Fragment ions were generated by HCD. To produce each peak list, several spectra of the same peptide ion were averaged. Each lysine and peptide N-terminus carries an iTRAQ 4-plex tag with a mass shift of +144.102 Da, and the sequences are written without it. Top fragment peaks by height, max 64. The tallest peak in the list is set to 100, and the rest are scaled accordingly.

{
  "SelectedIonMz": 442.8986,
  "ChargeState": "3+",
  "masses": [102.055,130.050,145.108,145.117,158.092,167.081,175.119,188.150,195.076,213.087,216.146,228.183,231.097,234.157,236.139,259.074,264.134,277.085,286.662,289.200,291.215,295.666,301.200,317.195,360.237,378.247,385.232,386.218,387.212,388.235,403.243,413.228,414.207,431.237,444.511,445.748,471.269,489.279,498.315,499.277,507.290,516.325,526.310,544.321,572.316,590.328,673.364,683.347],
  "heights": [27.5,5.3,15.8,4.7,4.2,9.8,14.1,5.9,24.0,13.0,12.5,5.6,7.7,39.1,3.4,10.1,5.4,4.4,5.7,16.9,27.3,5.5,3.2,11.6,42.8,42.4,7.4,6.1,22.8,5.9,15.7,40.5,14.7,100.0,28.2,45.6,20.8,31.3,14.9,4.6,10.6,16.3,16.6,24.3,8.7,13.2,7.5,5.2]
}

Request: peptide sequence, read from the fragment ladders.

With a charge of 3+, the precursor at m/z 442.8986 amounts to 1325.674 Da as a neutral molecule.

y series, read from the C-terminus, beginning at water plus a proton (19.018):
y1 291.215: +272.197 = K(+144.10)
y2 378.247: +87.032 = S
y3 507.290: +129.043 = E
Mass difference, last y ion to MH+: 819.39 = a gap, not read here

The b series goes from the N-terminus, and its starting value is a proton (1.007):
b1 216.146: +215.139 = A with the terminal +144.10
b2 317.195: +101.049 = T
b3 431.237: +114.042 = N
b4 544.321: +113.084 = L/I
b5 673.364: +129.043 = E

Joining the ladders at b 673.364 and y 507.290: 147.03 = M(+15.99)

This spectrum was matched to ATNLEM[+15.9949]ESK, which has a computed mass of 1325.674 Da. The masses do not tell L from I, so that choice is not read from the ladders.

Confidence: confident
What each peak is:
102.055 imm. E
145.108 tag ion
188.150 a1
216.146 b1
259.074 internal-EM[+15.9949]-18
277.085 internal-EM[+15.9949]
289.200 a2
291.215 y1
317.195 b2
360.237 y2-18
378.247 y2
403.243 a3
413.228 b3-18
414.207 b3-17
431.237 b3
489.279 y3-18
507.290 y3
516.325 a4
526.310 b4-18
544.321 b4
590.328 y4-64
673.364 b5